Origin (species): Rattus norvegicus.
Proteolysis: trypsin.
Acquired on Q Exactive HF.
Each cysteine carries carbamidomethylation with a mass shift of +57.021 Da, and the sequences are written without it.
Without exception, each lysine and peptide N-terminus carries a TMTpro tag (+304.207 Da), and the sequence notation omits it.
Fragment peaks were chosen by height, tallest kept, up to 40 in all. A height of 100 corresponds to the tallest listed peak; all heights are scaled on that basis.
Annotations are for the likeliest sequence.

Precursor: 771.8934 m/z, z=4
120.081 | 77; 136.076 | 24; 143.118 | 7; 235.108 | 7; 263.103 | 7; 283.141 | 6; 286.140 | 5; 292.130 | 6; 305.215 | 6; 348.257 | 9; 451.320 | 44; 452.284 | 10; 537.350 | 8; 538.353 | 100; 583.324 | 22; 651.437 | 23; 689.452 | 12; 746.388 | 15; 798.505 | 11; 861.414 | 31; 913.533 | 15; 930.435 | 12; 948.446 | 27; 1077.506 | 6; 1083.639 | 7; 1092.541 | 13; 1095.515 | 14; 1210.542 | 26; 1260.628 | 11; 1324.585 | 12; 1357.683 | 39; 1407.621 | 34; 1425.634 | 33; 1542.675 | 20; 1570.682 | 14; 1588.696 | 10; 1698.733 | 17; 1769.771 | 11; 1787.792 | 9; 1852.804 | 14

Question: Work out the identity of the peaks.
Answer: 538.353 y2 | 120.081 Imm-F | 451.320 y1 | 1407.621 b9-H2O | 1425.634 b9 | 861.414 b4 | 948.446 b5 | 1210.542 b7 | 136.076 Imm-Y | 651.437 y3 | 583.324 b2 | 1698.733 b11-H2O | 746.388 b3 | 913.533 y5 | 1570.682 b10-H2O | 1095.515 b6 | 1324.585 b8 | 930.435 b5-H2O | 1769.771 b12-H2O | 798.505 y4 | 452.284 b1 | 1588.696 b10 | 1787.792 b12 | 1083.639 y7 | 235.108 internal-SF | 263.103 internal-FD | 1077.506 b6-H2O | 305.215 cleaved tag | 292.130 internal-YQ | 286.140 internal-GID

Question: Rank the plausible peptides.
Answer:
- FMYDSFDNTYQATIGIDFLSK: 99%